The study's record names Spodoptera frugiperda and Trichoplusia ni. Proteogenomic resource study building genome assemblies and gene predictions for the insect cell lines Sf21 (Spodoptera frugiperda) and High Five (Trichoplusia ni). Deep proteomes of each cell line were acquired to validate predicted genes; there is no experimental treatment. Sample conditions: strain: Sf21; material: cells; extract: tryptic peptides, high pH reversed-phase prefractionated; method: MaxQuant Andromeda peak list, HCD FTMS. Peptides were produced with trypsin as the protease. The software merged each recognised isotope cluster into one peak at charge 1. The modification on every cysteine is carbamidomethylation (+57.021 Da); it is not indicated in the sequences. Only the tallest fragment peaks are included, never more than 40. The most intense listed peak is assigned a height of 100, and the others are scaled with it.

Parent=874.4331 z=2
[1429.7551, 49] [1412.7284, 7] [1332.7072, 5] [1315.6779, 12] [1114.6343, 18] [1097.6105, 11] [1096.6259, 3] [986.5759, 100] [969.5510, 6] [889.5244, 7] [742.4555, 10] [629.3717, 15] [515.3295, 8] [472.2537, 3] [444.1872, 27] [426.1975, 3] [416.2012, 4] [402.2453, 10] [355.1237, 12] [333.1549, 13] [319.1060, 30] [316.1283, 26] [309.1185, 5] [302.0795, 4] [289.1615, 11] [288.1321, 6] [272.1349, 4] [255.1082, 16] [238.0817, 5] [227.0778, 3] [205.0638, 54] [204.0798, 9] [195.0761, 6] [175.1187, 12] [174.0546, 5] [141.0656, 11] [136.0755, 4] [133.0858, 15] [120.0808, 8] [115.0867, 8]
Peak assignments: 175.1187: y1 +R; 289.1615: y2 +N; 402.2453: y3 +L; 515.3295: y4 +L; 629.3717: y5 +N; 742.4555: y6 +L; 889.5244: y7 +F; 986.5759: y8 +P; 1114.6343: y9 +Q; 1332.7072: y10 +W[+31.9898]; 1429.7551: y11 +P; 205.0638: b2 +M[+15.9949]G; 319.1060: b3 +N; 272.1349: y2-NH3; 969.5510: y8-NH3; 1097.6105: y9-NH3; 1315.6779: y10-NH3; 1412.7284: y11-NH3; 141.0656: b2-CH4SO; 255.1082: b3-CH4SO; 302.0795: b3-NH3; 288.1321: internal PW[+31.9898]-CO; 316.1283: internal PW[+31.9898]; 444.1872: internal PW[+31.9898]Q; 472.2537: internal PFLN; 120.0808: imm F
Rank 1: M[+15.9949]GNPW[+31.9898]QPFLNLLNR
ID confidence: good
Next best: none
Modifications: oxidation on M1 and dioxidation on W5
Monoisotopic mass: 1746.8512 Da
Mass error: +0.3 ppm
Share of listed intensity explained: 83%
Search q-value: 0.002
Residues whose order the peaks leave open: M1-G2